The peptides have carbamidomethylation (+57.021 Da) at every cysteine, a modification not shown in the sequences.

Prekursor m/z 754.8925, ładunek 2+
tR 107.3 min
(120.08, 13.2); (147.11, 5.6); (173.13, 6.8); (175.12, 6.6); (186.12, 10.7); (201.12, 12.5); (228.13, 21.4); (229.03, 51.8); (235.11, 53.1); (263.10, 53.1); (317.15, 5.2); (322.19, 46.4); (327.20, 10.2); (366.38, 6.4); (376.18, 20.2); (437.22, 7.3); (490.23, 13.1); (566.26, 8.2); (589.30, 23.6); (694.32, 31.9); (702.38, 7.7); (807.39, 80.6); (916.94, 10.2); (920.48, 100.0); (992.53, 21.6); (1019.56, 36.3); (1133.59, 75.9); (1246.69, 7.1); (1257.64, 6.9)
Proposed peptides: {"DFINVILQEDFR": "99%"}
PTMs: none | Chemical formula: C69H105N17O21 | Mass error: +2.2 ppm | Source protein: Kalirin (KALRN, O60229) | Residues: 2913-2924 | Species: Homo sapiens | Neutral mass: 1507.770 Da
Fragment matches:
- 175.12: y1 +R
- 322.19: y2 +F
- 437.22: y3 +D
- 566.26: y4 +E
- 694.32: y5 +Q
- 807.39: y6 +L
- 920.48: y7 +I
- 1019.56: y8 +V
- 1133.59: y9 +N
- 1246.69: y10 +I
- 263.10: b2 +DF
- 376.18: b3 +I
- 490.23: b4 +N
- 589.30: b5 +V
- 702.38: b6 +I
- 235.11: a2
- 228.13: int IN
- 327.20: int INV
- 120.08: immonium F

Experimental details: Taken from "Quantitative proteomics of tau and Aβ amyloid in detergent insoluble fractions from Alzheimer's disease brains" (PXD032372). The sample derives from Homo sapiens. Conditions of this sample: material: frontal cortex; clinical group: Alzheimer's disease. The enzyme used for digestion was trypsin. MS2 spectra: HCD, acquired on Orbitrap Eclipse.